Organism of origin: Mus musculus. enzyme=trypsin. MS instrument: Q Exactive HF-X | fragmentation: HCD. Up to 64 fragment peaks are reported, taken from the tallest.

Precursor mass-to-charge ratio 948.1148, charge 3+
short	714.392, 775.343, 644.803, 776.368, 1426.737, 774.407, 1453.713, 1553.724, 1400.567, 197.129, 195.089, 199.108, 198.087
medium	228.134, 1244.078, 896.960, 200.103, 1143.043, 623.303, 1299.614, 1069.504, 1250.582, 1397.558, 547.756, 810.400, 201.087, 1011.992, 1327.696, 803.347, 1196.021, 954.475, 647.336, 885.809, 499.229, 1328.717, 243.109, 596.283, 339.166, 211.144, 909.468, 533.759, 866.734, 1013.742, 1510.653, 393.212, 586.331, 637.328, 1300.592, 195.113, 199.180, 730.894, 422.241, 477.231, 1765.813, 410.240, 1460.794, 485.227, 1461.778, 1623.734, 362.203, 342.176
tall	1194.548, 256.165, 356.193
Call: LNQVCFDDDGTSSPQDRLTLSQFQK - secure
Mods: none | Mass error: -0.5 ppm | Backbone bonds with an ion: 12 of 24 | Source protein: Nuclear pore complex protein Nup93 (Nup93, Q8BJ71) | Organism: Mus musculus | Precursor neutral mass: 2841.323 Da
Annotation:
422.241,y_3 +FQK
637.328,y_5 +SQ
1460.794,y_12
730.894,y_12²⁺
774.407,y_13²⁺ +S
896.960,y_16²⁺ +GTS
954.475,y_17²⁺ +D
1011.992,y_18²⁺ +D
1069.504,y_19²⁺ +D
1143.043,y_20²⁺ +F
1194.548,y_21²⁺ +C
1244.078,y_22²⁺ +V
228.134,b_2 +LN
356.193,b_3 +Q
1299.614,y_23-NH3²⁺
339.166,b_3-NH3
803.347,b_7-NH3
342.176,NQV internal
Looks chimeric with: YGPQYGHPPPPPPPPDYGPHADSPVLM(ox)VYGLDQSK, 4+, precursor 947.45. Ions: y_3 362.203, y_4 477.231, y_6 647.336, y_7 810.400, y_8 909.468